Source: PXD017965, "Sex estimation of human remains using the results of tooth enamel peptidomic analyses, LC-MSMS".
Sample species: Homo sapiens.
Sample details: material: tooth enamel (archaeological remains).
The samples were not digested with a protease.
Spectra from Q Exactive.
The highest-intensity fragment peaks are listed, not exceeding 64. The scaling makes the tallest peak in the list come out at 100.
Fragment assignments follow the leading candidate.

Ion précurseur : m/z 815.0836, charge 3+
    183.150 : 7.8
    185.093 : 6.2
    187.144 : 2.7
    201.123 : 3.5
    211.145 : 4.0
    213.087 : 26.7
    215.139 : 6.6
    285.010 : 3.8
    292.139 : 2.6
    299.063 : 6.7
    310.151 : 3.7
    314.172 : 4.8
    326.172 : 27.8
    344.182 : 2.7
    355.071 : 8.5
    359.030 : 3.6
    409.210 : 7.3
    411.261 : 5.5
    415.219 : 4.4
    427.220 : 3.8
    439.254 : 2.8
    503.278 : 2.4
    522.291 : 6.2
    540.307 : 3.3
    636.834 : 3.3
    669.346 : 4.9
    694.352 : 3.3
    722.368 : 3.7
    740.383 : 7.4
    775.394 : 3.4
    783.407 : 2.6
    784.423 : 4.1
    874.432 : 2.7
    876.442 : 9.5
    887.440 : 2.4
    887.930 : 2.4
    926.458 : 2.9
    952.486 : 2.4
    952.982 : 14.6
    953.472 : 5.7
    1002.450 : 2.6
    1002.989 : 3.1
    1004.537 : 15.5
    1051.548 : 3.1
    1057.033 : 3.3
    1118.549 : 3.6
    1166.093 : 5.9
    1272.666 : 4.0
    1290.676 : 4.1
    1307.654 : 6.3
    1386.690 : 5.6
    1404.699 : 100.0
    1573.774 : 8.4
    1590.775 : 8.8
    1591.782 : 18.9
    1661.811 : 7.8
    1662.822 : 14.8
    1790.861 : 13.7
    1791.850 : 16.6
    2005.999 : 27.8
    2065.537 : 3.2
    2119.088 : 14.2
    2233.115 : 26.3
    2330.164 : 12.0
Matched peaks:
775.394 y6
876.442 y7 +T
1004.537 y8 +K
1307.654 y11 +STD
1404.699 y12 +P
1590.775 y13 +W
1661.811 y14 +A
1790.861 y15 +E
952.486 y16^2 +L
1002.989 y17^2 +T
2233.115 y19 +DL
2330.164 y20 +P
211.145 b2 +LP
326.172 b3 +D
439.254 b4 +L
540.307 b5 +T
1386.690 y12-H2O
694.352 y12-NH3^2
1573.774 y13-NH3
522.291 b5-H2O
183.150 a2
411.261 a4
185.093 PS internal
187.144 LT-CO internal
213.087 PD internal
215.139 LT internal
314.172 LEA internal
344.182 TLE internal
415.219 TLEA internal
427.220 PDLT internal
669.346 PDLTLE internal
1662.822 y14 13C
1791.850 y15 13C
Likeliest peptide: LPDLTLEAWPSTDKTKREEVD
Assignment confidence: near certain, 99%
PTMs: none; Monoisotopic mass: 2442.2278 Da; Error: +0.5 ppm; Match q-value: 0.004; Protein match: Amelogenin, X isoform (AMELX, Q99217); Taxon: Homo sapiens; Measured neutral mass: 2442.229 Da; Order not fixed by the main ion series: S11-D13, K16-D21